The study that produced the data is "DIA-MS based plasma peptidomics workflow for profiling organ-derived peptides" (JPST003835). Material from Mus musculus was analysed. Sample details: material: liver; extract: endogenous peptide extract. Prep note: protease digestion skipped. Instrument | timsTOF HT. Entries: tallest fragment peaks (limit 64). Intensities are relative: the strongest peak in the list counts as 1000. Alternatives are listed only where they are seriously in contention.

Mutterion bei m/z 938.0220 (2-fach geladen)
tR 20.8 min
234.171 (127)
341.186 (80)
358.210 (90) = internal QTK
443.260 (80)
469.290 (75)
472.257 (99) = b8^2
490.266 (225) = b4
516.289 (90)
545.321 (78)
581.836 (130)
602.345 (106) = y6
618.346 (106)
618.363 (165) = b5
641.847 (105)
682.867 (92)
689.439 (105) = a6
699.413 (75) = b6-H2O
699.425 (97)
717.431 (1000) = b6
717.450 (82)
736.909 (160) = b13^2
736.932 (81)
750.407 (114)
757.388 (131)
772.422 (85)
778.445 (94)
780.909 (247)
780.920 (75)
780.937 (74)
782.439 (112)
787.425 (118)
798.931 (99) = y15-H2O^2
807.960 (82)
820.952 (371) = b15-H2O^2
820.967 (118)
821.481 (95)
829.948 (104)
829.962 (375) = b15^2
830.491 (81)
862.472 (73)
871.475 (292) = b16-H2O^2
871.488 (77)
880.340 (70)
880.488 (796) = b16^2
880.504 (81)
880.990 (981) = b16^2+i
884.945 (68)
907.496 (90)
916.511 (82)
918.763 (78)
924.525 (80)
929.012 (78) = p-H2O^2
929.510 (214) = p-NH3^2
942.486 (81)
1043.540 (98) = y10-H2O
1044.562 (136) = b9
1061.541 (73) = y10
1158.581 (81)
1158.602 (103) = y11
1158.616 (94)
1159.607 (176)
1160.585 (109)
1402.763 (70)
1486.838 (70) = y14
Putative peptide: FLQTKVPETTQKASVTP (99%)
PTMs: none; Precursor mass error: +7.7 ppm; Cleavages seen: 11 of 16; Protein match: GTP:AMP phosphotransferase AK3, mitochondrial (Ak3, Q9WTP7); Residues: 211-227; Protein's organism: Mus musculus